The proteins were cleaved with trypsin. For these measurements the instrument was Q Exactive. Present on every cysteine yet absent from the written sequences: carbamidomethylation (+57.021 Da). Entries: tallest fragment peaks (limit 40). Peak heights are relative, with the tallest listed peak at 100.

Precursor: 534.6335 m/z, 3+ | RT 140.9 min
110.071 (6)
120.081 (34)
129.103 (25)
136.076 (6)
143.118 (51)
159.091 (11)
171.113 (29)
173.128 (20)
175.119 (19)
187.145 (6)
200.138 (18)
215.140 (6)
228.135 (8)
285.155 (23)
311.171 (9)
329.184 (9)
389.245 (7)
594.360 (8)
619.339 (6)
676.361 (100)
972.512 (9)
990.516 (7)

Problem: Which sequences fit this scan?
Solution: AVNITINSIGTELTR (99%)

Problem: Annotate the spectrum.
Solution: a2 at 143.118, b2 at 171.113, y1 at 175.119, int IT-CO at 187.145, int NI-CO at 200.138, int IT at 215.140, int NI at 228.135, b3 at 285.155, int NIT-H2O at 311.171, int NIT at 329.184, y3 at 389.245, b6-H2O at 594.360, y5 at 619.339, y6 at 676.361, y9-H2O at 972.512, y9 at 990.516

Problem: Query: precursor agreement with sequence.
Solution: m/z calculated: 534.6334. Resulting error: +0.1 ppm.